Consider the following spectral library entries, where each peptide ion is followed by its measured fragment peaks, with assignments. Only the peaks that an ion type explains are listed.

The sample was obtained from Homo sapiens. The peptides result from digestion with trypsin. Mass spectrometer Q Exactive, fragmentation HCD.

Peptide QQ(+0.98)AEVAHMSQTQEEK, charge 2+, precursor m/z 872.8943
864.386 1000 = p-17(2+)
1188.531 697 = y10
1117.495 696 = y9
311.135 593 = b3-18
863.888 559 = p-18(2+)
849.395 545 = y7
980.437 542 = y8
240.098 489 = b2-18
440.178 429 = b4-18
201.087 393 = internal-Q(+0.98)A
276.156 381 = y2
258.108 380 = b2
258.145 360 = y2-18
634.305 327 = y5
387.189 274 = y3-18
1287.600 249 = y11
458.190 223 = b4
441.162 212 = b4-17
329.146 210 = b3
405.198 195 = y3
129.103 194 = y1-18
559.253 192 = y9(2+)
744.346 192 = y13(2+)
1488.683 184 = y13 isotope
765.353 176 = b7
147.113 174 = y1
539.246 171 = b5-18
1487.684 162 = y13
130.086 150 = y1-17
747.340 147 = b7-18
1416.635 139 = y12
300.156 139 = internal-AEV
533.258 134 = y4
230.114 131 = a2
241.081 129 = b2-17
1469.633 116 = b13
1452.618 111 = b13-17
896.395 109 = b8
610.285 102 = b6-18
762.367 101 = y6
1194.523 99 = b11-18
628.295 97 = b6
726.316 93 = b13-18(2+)
1093.478 89 = b10-18
708.823 88 = y12(2+)
1213.528 88 = b11 isotope
516.232 87 = y4-17
878.384 86 = b8-18
737.356 85 = a7
269.107 84 = internal-HM
644.304 82 = y11(2+)
1598.668 82 = b14
1171.517 81 = y10-17
557.256 80 = b5
965.413 79 = b9-18
1111.484 76 = b10
1451.633 75 = b13-18
1099.486 71 = y9-18
209.103 70 = internal-AH
1212.533 70 = b11
1323.575 69 = b12-17
594.769 67 = y10(2+)
1170.524 63 = y10-18
340.145 62 = internal-AHM
831.378 62 = y7-18
1340.599 62 = b12
799.860 59 = y14-18(2+)
308.172 56 = internal-VAH
1322.574 53 = b12-18
597.768 53 = b11-18(2+)
808.871 53 = y14(2+)
Confidence in the match: 85%
Lower-ranked matches: Q(+0.98)QAEVAHMSQTQEEK (10%)

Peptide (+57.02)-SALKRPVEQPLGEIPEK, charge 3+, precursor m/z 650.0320
373.208 1000 = y3
216.098 348 = b2
188.103 340 = a2
882.493 265 = y8
731.904 260 = b13(2+)
227.103 232 = internal-PE
672.356 217 = y6
147.113 202 = y1
867.001 196 = y15(2+)
1066.601 194 = b9
486.293 168 = y4
533.805 163 = b9(2+)
129.102 156 = y1-18
397.208 154 = internal-PLGE
199.108 135 = internal-PE-28
441.750 132 = y8(2+)
130.086 119 = y1-17
938.541 113 = b8
183.149 111 = internal-PL-28
810.460 107 = y14(2+)
198.087 104 = b2-18
258.145 100 = y2-18
276.154 99 = y2
785.441 97 = y7
510.293 95 = internal-PLGEI
582.331 86 = b10(2+)
788.447 81 = b14(2+)
355.197 79 = y3-18
638.872 73 = b11(2+)
211.144 69 = internal-PL
644.361 66 = p-17(3+)
667.386 66 = b12(2+)
613.378 53 = b5
469.777 52 = b8(2+)
723.397 50 = b13-17(2+)
1462.796 48 = b13
1038.613 47 = a9
329.184 44 = b3
525.293 42 = b9-17(2+)
722.899 40 = b13-18(2+)
300.156 40 = internal-LGE
746.417 37 = y13(2+)
809.504 36 = b7
902.521 36 = y16(2+)
169.134 35 = internal-PV-28
197.128 33 = internal-PV
Confidence in the match: 85%